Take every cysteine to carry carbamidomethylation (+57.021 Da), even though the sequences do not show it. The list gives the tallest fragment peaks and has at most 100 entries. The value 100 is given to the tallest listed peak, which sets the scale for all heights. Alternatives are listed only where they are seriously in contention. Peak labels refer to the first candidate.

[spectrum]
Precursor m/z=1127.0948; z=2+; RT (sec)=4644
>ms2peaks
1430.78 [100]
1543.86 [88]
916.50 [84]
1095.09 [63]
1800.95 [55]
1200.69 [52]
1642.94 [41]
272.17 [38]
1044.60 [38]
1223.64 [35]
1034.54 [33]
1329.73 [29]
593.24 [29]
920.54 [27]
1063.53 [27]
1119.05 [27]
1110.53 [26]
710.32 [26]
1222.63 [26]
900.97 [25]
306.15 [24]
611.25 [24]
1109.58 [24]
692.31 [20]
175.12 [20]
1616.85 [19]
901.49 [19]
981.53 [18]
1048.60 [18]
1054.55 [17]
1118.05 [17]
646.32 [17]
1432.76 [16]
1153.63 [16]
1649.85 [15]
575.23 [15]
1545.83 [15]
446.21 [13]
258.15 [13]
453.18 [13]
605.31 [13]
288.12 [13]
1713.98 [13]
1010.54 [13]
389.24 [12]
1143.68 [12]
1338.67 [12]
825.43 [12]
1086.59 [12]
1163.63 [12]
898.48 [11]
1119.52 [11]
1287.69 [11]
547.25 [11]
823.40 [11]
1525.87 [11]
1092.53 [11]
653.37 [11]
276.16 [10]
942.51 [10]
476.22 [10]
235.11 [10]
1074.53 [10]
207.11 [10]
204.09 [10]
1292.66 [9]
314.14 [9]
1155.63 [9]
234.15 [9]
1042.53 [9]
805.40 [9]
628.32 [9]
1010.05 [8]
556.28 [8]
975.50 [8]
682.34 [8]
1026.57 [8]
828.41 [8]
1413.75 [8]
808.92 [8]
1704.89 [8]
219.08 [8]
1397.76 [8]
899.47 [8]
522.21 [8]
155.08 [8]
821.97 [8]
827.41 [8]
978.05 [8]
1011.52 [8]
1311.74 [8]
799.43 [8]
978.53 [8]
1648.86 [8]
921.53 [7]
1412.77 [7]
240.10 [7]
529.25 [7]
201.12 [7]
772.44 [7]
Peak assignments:
276.16 → y(2) +EK
389.24 → y(3) +L
605.31 → y(5) +SE
916.50 → y(8) +PTL
1044.60 → y(9) +K
1143.68 → y(10) +V
1200.69 → y(11) +G
1329.73 → y(12) +E
1430.78 → y(13) +T
1543.86 → y(14) +I
772.44 → y(14) 2+
1642.94 → y(15) +V
821.97 → y(15) 2+
1713.98 → y(16) +A
1010.05 → y(19) 2+ +AM(ox)S
235.11 → b(2) +SF
306.15 → b(3) +A
453.18 → b(4) +M(ox)
611.25 → b(6) +SA
710.32 → b(7) +V
823.40 → b(8) +I
1110.53 → b(11) +TEG
1648.86 → b(16)
258.15 → y(2)-H2O
898.48 → y(8)-H2O
899.47 → y(8)-NH3
1026.57 → y(9)-H2O
1311.74 → y(12)-H2O
1412.77 → y(13)-H2O
1413.75 → y(13)-NH3
1525.87 → y(14)-H2O
978.05 → y(19)-CH4SO 2+
476.22 → b(5)-CH4SO
522.21 → b(5)-H2O
547.25 → b(6)-CH4SO
593.24 → b(6)-H2O
692.31 → b(7)-H2O
805.40 → b(8)-H2O
1092.53 → b(11)-H2O
1800.95 → b(18)-CH4SO
207.11 → a(2)
1095.09 → parent-CH4SO 2+
201.12 → int LS
219.08 → int AM(ox)
288.12 → int TEG
1010.54 → y(19) 2+ 13C
Top candidate: SFAM(ox)SAVITEGVKPTLSELEK
Posterior probability: 0.99
Modifications: oxidation on M4
Monoisotopic mass: 2252.1610 Da
Mass error: +6.2 ppm
Explained intensity: 56%
Backbone bonds with an ion: 15 of 20
Protein match: Transcription elongation factor SPT5 (SUPT5H, O00267)
Position in protein: 375-395
Measured neutral mass: 2252.175 Da
Stretches of unproven order: S1-F2, P14-L16, S17-E18, E20-K21

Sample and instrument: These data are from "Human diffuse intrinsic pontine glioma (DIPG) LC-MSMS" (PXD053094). Material from Homo sapiens was analysed. The sample: material: anti-Flag immunoprecipitate from whole-cell lysate; extract: Flag affinity pull-down, SDS-PAGE gel bands. Proteolysis was carried out with trypsin. Instrument used: Q Exactive HF. Fragmentation used: HCD.